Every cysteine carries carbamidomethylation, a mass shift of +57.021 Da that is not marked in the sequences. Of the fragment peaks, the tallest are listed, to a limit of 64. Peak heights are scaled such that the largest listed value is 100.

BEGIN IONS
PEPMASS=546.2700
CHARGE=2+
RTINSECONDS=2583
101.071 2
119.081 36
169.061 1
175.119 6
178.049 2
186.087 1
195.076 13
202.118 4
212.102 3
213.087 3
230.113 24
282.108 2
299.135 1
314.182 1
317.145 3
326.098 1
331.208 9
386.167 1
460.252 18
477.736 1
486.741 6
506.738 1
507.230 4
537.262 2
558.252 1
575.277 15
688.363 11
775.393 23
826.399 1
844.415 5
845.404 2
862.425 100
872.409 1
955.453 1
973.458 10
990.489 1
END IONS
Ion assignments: Imm-Q 101.071 | y1 175.119 | a2 202.118 | b2-H2O 212.102 | b2-NH3 213.087 | b2 230.113 | b3-H2O 299.135 | y3-NH3 314.182 | b3 317.145 | y3 331.208 | b4-H2O 386.167 | y4 460.252 | y9-H2O(2+) 486.741 | p-H2O(2+) 537.262 | y5-NH3 558.252 | y5 575.277 | y6 688.363 | y7 775.393 | y8-H2O 844.415 | y8-NH3 845.404 | y8 862.425 | y9-NH3 973.458 | y9 990.489
Sequences that fit:
- TQSSLDEGVR (99%)
Mods: none | Elemental formula: C43H74N14O19 | Calculated monoisotopic mass: 1090.5255 Da | Mass error: -0.0 ppm | Backbone bonds with an ion: 8 of 9 | From protein: Succinate dehydrogenase [ubiquinone] flavoprotein subunit, mitochondrial (SDH1, Q00711) | Protein's organism: Saccharomyces cerevisiae | Measured neutral mass: 1090.525 Da | Order not shown by the fragments: G8-V9

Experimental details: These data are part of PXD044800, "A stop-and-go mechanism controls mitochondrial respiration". Sample organism: Saccharomyces cerevisiae. Sample conditions: material: mitochondria. Digestion protease: trypsin. Instrument: Orbitrap Exploris 480.